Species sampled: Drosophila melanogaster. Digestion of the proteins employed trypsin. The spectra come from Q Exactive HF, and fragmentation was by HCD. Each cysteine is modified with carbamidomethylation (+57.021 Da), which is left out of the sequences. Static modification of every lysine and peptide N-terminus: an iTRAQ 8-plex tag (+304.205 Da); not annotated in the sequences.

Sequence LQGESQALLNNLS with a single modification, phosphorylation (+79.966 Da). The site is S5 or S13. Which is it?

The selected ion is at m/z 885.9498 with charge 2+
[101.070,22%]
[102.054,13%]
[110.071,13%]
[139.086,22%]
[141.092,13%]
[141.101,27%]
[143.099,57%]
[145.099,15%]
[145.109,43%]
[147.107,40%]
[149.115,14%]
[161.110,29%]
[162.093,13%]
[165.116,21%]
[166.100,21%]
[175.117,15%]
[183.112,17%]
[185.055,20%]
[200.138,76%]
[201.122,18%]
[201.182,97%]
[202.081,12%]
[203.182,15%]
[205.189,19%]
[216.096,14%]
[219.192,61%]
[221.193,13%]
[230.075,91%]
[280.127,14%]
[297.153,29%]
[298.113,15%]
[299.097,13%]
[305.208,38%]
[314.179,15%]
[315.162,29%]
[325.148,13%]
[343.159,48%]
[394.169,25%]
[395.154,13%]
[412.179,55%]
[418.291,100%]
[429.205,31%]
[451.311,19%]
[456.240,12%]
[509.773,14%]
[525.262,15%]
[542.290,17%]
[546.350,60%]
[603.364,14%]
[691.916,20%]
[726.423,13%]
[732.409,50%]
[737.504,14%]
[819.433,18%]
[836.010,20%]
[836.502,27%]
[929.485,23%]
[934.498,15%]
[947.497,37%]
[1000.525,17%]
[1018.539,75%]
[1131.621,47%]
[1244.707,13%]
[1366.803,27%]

Localization to S13 is in line with b6 at 947.497, b7 at 1018.539 and b8 at 1131.621; localization to S5 is not. It sits on S13: LQGESQALLNNLS(ph).

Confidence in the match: firm
Fragment annotation:
418.291	b1
1018.539	b7
546.350	b2
732.409	b4
1131.621	b8
305.208	tag ion
947.497	b6
429.205	y4-H3PO4
315.162	y3-H3PO4
929.485	b6-H2O
101.070	immonium Q
201.122	y2-H3PO4
819.433	b5
542.290	y5-H3PO4
1000.525	b7-H2O
603.364	b3
1244.707	b9
102.054	immonium E
299.097	y2